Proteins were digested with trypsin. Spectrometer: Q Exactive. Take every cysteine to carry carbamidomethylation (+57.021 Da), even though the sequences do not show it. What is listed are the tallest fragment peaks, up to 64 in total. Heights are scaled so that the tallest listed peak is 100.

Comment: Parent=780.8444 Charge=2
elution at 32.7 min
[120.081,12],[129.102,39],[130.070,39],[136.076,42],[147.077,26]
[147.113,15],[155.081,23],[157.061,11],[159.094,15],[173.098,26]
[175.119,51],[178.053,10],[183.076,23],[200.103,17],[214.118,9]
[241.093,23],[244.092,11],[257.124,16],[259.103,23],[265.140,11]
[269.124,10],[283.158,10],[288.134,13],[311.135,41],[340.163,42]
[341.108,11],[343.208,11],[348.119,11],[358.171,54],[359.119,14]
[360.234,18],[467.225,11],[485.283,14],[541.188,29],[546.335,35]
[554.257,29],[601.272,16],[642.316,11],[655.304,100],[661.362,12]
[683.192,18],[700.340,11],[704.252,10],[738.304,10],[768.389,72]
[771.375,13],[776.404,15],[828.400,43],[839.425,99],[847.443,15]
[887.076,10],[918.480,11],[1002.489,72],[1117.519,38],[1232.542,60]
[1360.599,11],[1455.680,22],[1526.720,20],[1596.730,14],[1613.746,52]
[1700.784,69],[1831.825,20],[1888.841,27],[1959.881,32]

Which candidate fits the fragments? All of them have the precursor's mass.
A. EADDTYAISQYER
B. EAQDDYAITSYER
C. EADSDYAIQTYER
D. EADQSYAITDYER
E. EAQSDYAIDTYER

Answer: B
b and y ions matched in the spectrum: 3 for A, 10 for B, 3 for C, 4 for D and 4 for E.

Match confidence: 0.99
Ion assignments:
m/z 136.076: immonium Y
m/z 175.119: y1
m/z 183.076: b2-18
m/z 200.103: int AQ
m/z 244.092: int QD
m/z 311.135: b3-18
m/z 359.119: int QDD
m/z 467.225: y3
m/z 541.188: b5-18
m/z 554.257: y4
m/z 655.304: y5
m/z 704.252: b6-18
m/z 768.389: y6
m/z 839.425: y7
m/z 1002.489: y8
m/z 1117.519: y9
m/z 1232.542: y10
m/z 1360.599: y11